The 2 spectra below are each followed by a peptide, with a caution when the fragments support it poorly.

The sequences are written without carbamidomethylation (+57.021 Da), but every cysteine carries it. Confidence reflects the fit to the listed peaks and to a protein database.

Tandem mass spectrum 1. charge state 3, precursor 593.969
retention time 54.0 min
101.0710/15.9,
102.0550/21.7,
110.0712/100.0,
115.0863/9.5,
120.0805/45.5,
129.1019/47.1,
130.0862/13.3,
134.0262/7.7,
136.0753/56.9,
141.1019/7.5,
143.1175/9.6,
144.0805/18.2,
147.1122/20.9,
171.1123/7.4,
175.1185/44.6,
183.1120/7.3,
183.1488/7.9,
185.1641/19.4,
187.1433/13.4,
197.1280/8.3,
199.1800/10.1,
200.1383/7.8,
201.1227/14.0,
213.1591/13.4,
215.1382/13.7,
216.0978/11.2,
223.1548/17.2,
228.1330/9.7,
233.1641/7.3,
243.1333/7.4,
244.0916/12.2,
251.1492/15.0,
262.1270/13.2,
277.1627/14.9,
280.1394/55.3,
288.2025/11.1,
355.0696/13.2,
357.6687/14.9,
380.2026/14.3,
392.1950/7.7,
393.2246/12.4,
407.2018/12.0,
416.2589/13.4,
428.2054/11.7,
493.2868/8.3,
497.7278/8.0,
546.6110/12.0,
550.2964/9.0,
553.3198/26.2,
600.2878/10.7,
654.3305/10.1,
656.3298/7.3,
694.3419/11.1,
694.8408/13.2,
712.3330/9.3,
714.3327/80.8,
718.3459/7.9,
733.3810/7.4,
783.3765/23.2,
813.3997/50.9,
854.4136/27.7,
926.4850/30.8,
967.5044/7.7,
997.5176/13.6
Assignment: AAHIFNEALVCHQ[Deamidated]IR
Match confidence: likely
Observed mass: 1778.885 Da
Assignments: 175.1185 = y1 +R, 288.2025 = y2 +I, 714.3327 = y5 +CHQ[Deamidated], 357.6687 = y5(2+), 813.3997 = y6 +V, 407.2018 = y6(2+), 926.4850 = y7 +L, 997.5176 = y8 +A, 694.3419 = y11(2+) +FNE, 546.6110 = y13(3+) +HI, 280.1394 = b3 +AAH, 393.2246 = b4 +I, 654.3305 = b6 +FN, 783.3765 = b7 +E, 392.1950 = b7(2+), 854.4136 = b8 +A, 967.5044 = b9 +L, 262.1270 = b3-18, 115.0863 = a2, 185.1641 = internal LV-28, 213.1591 = internal LV, 215.1382 = internal Q[Deamidated]I-28, 216.0978 = internal NE-28, 223.1548 = internal HI-28, 243.1333 = internal Q[Deamidated]I, 244.0916 = internal NE, 251.1492 = internal HI, 102.0550 = imm E, 110.0712 = imm H, 120.0805 = imm F, 694.8408 = y11(2+) isotope

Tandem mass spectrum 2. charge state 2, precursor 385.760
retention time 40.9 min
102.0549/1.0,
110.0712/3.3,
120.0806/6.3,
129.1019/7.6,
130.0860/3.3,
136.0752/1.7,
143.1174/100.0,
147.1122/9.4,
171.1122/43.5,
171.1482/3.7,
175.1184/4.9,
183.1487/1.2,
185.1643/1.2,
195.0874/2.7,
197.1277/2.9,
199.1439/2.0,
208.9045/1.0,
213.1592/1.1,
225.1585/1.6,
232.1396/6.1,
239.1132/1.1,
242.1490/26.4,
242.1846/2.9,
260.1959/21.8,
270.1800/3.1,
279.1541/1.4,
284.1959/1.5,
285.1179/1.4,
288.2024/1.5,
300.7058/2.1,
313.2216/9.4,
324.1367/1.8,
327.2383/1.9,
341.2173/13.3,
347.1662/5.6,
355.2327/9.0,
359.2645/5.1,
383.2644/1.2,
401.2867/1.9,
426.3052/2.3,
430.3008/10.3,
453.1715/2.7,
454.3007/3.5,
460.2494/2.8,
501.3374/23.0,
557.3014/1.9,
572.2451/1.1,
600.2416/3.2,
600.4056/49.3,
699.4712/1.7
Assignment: AVVAAVLK
Match confidence: confident
Modifications: none | Protein match: Unconventional myosin-Ib (MYO1B, O43795) | Position in protein: 273-280 | Observed mass: 769.505 Da
Assignments: 147.1122 = y1 +K, 260.1959 = y2 +L, 359.2645 = y3 +V, 430.3008 = y4 +A, 501.3374 = y5 +A, 600.4056 = y6 +V, 300.7058 = y6(2+), 699.4712 = y7 +V, 171.1122 = b2 +AV, 270.1800 = b3 +V, 341.2173 = b4 +A, 129.1019 = y1-18, 130.0860 = y1-17, 143.1174 = a2, 242.1846 = a3, 313.2216 = a4, 171.1482 = internal VV-28, 185.1643 = internal VL-28, 199.1439 = internal VV, 213.1592 = internal VL, 242.1490 = internal VAA, 284.1959 = internal AVL, 355.2327 = internal AAVL

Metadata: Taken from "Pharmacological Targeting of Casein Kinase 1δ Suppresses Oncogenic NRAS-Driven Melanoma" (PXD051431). Species sampled: Homo sapiens. The sample: material: cells; treatment: bait: FLAG-S-USP46; extract: tandem affinity purification (anti-FLAG then S-protein). Enzyme used for proteolysis: trypsin. Instrument: Q Exactive, HCD.